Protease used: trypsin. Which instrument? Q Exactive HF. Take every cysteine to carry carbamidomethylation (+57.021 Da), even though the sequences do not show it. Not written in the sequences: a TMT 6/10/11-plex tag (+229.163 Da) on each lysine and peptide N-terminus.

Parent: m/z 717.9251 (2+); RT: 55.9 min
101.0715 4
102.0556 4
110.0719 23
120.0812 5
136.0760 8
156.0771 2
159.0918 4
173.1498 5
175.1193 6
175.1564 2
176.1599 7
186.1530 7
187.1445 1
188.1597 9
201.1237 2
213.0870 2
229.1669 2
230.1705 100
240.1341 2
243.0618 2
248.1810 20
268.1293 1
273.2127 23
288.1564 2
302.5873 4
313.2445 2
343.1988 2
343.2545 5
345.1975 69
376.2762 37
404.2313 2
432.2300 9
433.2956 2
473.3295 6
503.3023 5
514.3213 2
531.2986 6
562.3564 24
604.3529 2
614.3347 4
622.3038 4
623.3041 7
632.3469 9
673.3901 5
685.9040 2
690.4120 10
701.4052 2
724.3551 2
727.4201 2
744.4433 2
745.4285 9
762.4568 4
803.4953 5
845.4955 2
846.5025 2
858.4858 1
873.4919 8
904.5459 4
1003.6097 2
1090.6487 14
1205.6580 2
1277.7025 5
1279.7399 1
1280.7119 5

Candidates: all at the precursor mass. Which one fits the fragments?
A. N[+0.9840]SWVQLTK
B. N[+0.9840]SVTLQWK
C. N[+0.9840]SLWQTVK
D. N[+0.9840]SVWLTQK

It is B, N[+0.9840]SVTLQWK.

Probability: 0.99
Fragment assignments:
m/z 101.0715: Q immonium
m/z 159.0918: W immonium
m/z 201.1237: int. VT
m/z 230.1705: cleaved tag
m/z 288.1564: int. SVT
m/z 343.1988: int. TLQ
m/z 345.1975: b1
m/z 376.2762: y1
m/z 404.2313: a2
m/z 432.2300: b2
m/z 503.3023: a3
m/z 531.2986: b3
m/z 562.3564: y2
m/z 604.3529: a4
m/z 614.3347: b4-H2O
m/z 632.3469: b4
m/z 673.3901: y3-NH3
m/z 690.4120: y3
m/z 727.4201: b5-H2O
m/z 745.4285: b5
m/z 803.4953: y4
m/z 845.4955: a6
m/z 846.5025: a6 isotope
m/z 873.4919: b6
m/z 904.5459: y5
m/z 1003.6097: y6
m/z 1090.6487: y7